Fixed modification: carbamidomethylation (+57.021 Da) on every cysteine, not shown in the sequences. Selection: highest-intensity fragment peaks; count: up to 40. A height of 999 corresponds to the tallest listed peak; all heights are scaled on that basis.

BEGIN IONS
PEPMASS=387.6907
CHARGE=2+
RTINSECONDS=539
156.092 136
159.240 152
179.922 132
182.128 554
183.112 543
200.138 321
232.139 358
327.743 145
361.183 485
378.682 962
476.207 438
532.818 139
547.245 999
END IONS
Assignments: 232.139 y2 +GR, 361.183 y3 +E, 476.207 y4 +D, 547.245 y5 +A, 200.138 a2, 378.682 prec-H2O++
Candidate: QVADEGR - very high
Cleavages seen: 4 of 6
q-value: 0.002
Protein: glutamine synthetase (gln-6, O02225)
Location: 334-340
Measured neutral mass: 773.367 Da

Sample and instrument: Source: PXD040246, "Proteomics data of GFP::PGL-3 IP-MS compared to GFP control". Species of origin: Caenorhabditis elegans. Sample conditions: material: embryos; treatment: heat stress (26 °C); extract: GFP-Trap immunoprecipitation. Enzyme: trypsin. Mass spectrometer: Orbitrap Exploris 480. Fragmentation method: HCD.